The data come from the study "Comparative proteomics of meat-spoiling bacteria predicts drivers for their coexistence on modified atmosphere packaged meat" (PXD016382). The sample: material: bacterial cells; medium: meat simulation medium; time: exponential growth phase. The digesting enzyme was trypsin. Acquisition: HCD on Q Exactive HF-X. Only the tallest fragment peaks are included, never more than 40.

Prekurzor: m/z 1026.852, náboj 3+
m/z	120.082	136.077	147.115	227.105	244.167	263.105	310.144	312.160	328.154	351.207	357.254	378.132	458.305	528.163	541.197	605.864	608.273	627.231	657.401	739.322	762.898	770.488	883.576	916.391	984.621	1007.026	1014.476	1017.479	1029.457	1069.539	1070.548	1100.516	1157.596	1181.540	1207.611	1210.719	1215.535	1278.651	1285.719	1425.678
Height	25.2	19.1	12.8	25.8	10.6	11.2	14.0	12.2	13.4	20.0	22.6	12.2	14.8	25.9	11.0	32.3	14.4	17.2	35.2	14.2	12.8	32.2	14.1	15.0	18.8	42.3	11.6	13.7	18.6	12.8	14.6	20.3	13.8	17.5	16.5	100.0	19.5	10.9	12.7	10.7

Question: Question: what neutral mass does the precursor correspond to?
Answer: Neutral mass = 3 × (m/z − 1.00728) = 3077.534 Da.

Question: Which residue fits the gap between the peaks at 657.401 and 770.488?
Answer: The difference is 113.087, which corresponds to leucine or isoleucine (L/I), residue mass 113.084.

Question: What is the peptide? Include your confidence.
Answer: TEEQHYQLADFDYDLPETLIAQTPLK, probability 0.99

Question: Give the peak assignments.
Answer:
1210.719: y11
657.401: y6
605.864: y11^2
770.488: y7
227.105: internal PE
120.082: immonium F
357.254: y3
1100.516: b9
1215.535: b10
136.077: immonium Y
984.621: y9
916.391: b7
458.305: y4
608.273: b10^2
739.322: b12^2
883.576: y8
310.144: internal PET-H2O
328.154: internal PET
147.115: y1
378.132: internal DFD
263.105: internal DF
541.197: internal DFDY